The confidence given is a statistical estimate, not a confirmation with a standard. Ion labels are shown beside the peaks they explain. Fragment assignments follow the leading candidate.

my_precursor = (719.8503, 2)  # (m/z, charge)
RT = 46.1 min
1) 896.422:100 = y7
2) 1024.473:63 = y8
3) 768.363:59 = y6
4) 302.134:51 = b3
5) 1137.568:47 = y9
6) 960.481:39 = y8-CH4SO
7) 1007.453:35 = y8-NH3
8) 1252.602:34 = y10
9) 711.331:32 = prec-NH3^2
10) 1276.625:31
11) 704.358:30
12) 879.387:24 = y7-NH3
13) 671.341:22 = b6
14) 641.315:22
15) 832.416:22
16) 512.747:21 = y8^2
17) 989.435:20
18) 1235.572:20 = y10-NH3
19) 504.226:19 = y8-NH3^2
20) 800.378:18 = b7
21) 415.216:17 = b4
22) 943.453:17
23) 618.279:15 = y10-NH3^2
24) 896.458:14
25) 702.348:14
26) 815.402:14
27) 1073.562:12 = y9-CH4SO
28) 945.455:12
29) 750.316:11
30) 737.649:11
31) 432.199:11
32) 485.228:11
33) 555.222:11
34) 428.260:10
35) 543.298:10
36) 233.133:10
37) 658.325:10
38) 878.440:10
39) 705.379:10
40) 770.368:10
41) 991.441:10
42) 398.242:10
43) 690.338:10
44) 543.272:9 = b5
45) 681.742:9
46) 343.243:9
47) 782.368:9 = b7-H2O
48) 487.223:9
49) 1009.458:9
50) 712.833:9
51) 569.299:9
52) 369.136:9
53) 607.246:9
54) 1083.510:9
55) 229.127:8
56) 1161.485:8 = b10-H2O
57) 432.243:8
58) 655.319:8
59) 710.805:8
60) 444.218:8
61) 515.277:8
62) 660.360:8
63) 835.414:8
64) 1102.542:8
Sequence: SVDLQQEMM(ox)TLK [low]; else SVDLQQEM(ox)MTLK [low]
Protein: Complement C4B (Chido/Rodgers blood group) (c4b, A0A8D0CMF4); Position in protein: 657-668; Measured neutral mass: 1437.686 Da

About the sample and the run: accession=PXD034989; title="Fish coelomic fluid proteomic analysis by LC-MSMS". The peptides result from digestion with trypsin. Instrument = timsTOF Pro.